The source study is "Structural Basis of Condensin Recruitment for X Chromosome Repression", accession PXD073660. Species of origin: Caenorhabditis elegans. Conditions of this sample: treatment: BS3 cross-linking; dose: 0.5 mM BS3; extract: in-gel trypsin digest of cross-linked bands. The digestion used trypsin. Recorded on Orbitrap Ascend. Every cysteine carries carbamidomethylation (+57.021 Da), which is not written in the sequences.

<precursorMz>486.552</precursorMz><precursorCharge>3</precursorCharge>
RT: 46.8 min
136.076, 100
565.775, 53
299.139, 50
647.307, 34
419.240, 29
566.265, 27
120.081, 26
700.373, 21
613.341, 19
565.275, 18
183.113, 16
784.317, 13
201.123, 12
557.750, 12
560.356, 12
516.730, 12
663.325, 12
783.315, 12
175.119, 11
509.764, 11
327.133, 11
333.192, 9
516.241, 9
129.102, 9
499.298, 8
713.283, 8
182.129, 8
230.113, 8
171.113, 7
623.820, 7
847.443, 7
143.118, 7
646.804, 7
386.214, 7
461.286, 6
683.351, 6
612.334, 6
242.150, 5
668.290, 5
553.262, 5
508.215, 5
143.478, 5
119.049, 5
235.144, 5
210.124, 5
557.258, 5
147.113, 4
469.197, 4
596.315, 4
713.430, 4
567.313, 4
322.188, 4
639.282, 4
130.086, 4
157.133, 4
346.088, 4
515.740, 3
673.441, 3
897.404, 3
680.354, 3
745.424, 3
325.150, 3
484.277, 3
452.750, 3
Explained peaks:
* 175.12 = y1
* 322.19 = y2
* 419.24 = y3
* 210.12 = y3(2+)
* 680.35 = y5
* 516.73 = y8(2+)
* 566.27 = y9(2+)
* 327.13 = b2
* 663.33 = y5-NH3
* 508.22 = y8-NH3(2+)
* 557.26 = y9-H2O(2+)
* 557.75 = y9-NH3(2+)
* 639.28 = y10-NH3(2+)
* 299.14 = a2
* 143.12 = int. VA-CO
* 171.11 = int. VA
* 120.08 = imm. F
* 136.08 = imm. Y
Candidate: YYVAQENFPFR and an aluminium ion in place of three protons (+23.958 Da), position not fixed by the fragments
How sure: 0.90
Observed mass: 1456.634 Da